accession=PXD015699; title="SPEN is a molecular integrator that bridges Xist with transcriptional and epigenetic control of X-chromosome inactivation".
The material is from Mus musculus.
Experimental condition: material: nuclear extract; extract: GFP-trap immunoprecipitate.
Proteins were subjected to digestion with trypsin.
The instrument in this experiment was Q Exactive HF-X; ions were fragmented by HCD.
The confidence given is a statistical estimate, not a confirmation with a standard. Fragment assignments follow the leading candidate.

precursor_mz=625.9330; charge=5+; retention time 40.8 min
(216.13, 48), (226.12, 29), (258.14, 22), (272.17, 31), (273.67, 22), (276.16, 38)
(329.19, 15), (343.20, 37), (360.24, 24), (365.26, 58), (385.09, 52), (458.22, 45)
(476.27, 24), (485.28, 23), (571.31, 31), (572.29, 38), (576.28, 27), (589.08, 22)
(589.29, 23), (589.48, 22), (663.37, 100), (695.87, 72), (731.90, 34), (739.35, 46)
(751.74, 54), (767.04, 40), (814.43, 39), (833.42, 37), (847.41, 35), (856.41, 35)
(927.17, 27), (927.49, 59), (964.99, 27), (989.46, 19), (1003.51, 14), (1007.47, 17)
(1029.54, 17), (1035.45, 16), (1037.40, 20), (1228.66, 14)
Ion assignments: 276.16 (y2 +EK) | 476.27 (y4 +TV) | 833.42 (y7 +EEV) | 1228.66 (y11) | 663.37 (y12^2 +P) | 731.90 (y13^2 +H) | 964.99 (y17^2) | 751.74 (y20^3 +PVK) | 814.43 (y22^3 +ST) | 927.17 (y26^3) | 572.29 (b6) | 258.14 (y2-H2O) | 226.12 (internal PGA)
Hits: {"MSKPGAISTPVKHVDDHPPKAVEEVTVEK": "fairly confident, 90%"}
Modified residues: none
Intensity explained: 36%
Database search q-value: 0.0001
Organism: Mus musculus